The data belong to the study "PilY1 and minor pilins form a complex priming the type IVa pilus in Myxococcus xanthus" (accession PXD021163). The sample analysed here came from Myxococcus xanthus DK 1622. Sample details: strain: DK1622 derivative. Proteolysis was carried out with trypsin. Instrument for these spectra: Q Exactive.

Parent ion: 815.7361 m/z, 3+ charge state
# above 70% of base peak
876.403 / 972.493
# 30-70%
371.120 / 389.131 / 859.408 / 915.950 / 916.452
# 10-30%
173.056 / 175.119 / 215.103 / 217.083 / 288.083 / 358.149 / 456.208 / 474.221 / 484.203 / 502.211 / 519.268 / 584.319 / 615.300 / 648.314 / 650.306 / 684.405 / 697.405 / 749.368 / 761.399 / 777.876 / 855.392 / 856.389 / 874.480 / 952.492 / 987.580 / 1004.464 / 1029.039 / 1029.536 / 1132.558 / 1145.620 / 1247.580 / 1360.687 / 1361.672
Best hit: GDDTILLYGHLDKQPEMTGWR
P(correct): 0.99
Modifications: none
Molecular formula: C108H165N29O34S
Mass error: +2.9 ppm
Observed mass: 2444.186 Da
Fragment annotation:
m/z 173.056: b2
m/z 175.119: y1
m/z 217.083: int(DT)
m/z 288.083: b3
m/z 358.149: int(YGH)
m/z 371.120: b4-18
m/z 389.131: b4
m/z 474.221: a5
m/z 484.203: b5-18
m/z 502.211: b5
m/z 519.268: y4
m/z 615.300: b6
m/z 648.314: b12-18^2
m/z 650.306: y5
m/z 749.368: y12^2
m/z 777.876: y13^2
m/z 859.408: y14^2
m/z 876.403: y7
m/z 915.950: y15^2
m/z 916.452: y15^2 13C
m/z 972.493: y16^2
m/z 1004.464: y8
m/z 1029.039: y17^2
m/z 1029.536: y17^2 13C
m/z 1132.558: y9
m/z 1247.580: y10